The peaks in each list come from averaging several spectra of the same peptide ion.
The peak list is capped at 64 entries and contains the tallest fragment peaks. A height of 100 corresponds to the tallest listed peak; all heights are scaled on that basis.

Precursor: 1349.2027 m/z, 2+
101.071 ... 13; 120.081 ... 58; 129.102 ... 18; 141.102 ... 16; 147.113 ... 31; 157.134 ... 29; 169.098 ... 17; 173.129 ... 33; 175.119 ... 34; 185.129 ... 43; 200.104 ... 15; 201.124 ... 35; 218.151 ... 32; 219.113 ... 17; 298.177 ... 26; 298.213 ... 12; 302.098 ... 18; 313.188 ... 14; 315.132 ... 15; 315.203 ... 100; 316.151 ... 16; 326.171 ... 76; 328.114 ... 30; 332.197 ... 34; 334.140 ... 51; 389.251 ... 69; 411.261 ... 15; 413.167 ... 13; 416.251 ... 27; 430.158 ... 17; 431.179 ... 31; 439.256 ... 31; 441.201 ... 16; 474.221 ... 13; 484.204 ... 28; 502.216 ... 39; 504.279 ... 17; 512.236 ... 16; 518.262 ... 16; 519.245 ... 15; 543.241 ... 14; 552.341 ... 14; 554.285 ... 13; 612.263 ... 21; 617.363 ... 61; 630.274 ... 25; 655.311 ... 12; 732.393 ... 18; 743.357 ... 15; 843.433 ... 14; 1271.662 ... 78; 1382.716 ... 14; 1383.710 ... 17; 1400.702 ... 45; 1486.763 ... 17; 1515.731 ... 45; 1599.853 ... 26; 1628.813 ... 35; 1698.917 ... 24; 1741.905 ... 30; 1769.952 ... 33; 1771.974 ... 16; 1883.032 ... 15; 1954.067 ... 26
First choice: ALFADPDILLLDEPTNNLDIDTIR 99%
Mods: none | Elemental formula: C120H193N29O41 | Theoretical neutral mass: 2696.3909 Da | From protein: Probable ATP-binding protein YbiT (ybiT, P0A9U3) | Residues: 169-192 | Residues the ladder does not order: A1-L2, A4-D5, P6-I8, P14-L18, T22-I23
Assignments: 120.081 is immonium F; 157.134 is a(2); 175.119 is y(1); 185.129 is b(2); 326.171 is int(PDI); 328.114 is int(DPD); 332.197 is b(3); 334.140 is int(FAD); 389.251 is y(3); 439.256 is int(PDIL); 441.201 is int(DPDI); 504.279 is y(4); 518.262 is b(5); 552.341 is int(PDILL); 617.363 is y(5); 655.311 is int(PTNNLD); 732.393 is y(6); 843.433 is b(8); 1271.662 is y(11); 1400.702 is y(12); 1515.731 is y(13); 1628.813 is y(14); 1741.905 is y(15)

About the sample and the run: The sample originates from Escherichia coli. Precursors were fragmented using HCD.